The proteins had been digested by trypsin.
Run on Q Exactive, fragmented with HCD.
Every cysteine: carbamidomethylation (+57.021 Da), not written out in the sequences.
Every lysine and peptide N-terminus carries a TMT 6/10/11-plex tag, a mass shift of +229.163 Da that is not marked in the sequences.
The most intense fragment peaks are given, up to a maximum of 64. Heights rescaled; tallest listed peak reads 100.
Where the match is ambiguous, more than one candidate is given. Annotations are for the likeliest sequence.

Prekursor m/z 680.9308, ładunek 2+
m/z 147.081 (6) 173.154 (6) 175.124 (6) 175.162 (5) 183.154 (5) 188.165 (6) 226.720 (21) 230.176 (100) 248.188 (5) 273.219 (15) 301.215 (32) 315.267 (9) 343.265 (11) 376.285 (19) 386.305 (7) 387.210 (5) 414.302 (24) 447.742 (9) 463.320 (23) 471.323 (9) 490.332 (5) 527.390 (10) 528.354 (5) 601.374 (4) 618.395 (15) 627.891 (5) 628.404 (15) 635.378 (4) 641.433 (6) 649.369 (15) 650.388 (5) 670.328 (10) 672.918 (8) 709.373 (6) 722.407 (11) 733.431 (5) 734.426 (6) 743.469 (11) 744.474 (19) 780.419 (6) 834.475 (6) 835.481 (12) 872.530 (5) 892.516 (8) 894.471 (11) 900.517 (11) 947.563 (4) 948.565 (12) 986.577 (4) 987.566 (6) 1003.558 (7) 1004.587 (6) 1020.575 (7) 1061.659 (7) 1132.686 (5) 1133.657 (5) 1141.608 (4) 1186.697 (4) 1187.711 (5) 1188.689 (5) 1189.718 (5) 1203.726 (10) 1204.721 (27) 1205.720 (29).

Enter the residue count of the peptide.
8 amino acid residues.

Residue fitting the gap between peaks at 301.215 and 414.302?
Here the gap is 113.087, a match for leucine or isoleucine (L/I) with its residue mass of 113.084.

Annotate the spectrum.
m/z 376.285: y1 +K
m/z 490.332: y2 +N
m/z 618.395: y3 +Q
m/z 733.431: y4 +D
m/z 834.475: y5 +T
m/z 947.563: y6 +L
m/z 301.215: b1 +A
m/z 414.302: b2 +I
m/z 527.390: b3 +L
m/z 743.469: b5 +TD
m/z 273.219: a1
m/z 386.305: a2
m/z 230.176: cleaved tag

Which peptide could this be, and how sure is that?
AILTDQNK
Match probability: 99%